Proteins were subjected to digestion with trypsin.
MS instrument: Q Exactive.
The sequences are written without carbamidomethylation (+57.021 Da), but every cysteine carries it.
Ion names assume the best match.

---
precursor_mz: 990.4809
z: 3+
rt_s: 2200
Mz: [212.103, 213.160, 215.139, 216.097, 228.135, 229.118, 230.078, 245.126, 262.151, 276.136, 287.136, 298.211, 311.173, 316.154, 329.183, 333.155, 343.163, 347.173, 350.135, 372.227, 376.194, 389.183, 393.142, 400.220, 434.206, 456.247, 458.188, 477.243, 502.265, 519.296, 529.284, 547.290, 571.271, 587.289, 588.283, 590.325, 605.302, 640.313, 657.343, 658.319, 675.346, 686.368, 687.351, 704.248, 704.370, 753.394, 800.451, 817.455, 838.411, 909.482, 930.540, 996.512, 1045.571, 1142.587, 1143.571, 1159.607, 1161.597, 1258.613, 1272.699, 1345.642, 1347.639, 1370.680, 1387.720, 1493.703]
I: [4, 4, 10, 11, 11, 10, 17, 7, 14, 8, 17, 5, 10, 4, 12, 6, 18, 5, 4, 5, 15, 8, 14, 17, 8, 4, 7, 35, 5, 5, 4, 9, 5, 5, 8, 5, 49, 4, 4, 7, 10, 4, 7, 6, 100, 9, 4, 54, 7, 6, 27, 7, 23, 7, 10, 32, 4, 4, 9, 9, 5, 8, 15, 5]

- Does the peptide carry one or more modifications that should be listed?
  No, none to report.

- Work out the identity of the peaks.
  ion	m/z
y2	262.15
y3	376.19
y4	477.24
y5	605.30
y6	704.37
y7	817.46
y8	930.54
y9	1045.57
y10	1159.61
y11	1272.70
y12	1387.72
b2	215.14
b3	329.18
b4	400.22
b5	547.29
b6	675.35
b7	838.41
y2-NH3	245.13
y5-H2O	587.29
y10-NH3	1142.59
b3-H2O	311.17
b6-H2O	657.34
b6-NH3	658.32
a4	372.23
a5	519.30
internal-IV	213.16
internal-TN	216.10
internal-LN	228.14
internal-LD	229.12
internal-ND	230.08
internal-FQ	276.14
internal-TNA	287.14
internal-NAF	333.16
internal-DLN	343.16
internal-AFQ	347.17
internal-TNAF	434.21
internal-LDLN	456.25
internal-DLND	458.19

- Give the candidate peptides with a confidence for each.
  ITNAFQYNNSNDSLDLNDLIVQTNSR
P(correct): 99%

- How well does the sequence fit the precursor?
  The calculated m/z is 990.4794, so the error is +1.6 ppm.

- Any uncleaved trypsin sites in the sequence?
  No missed sites.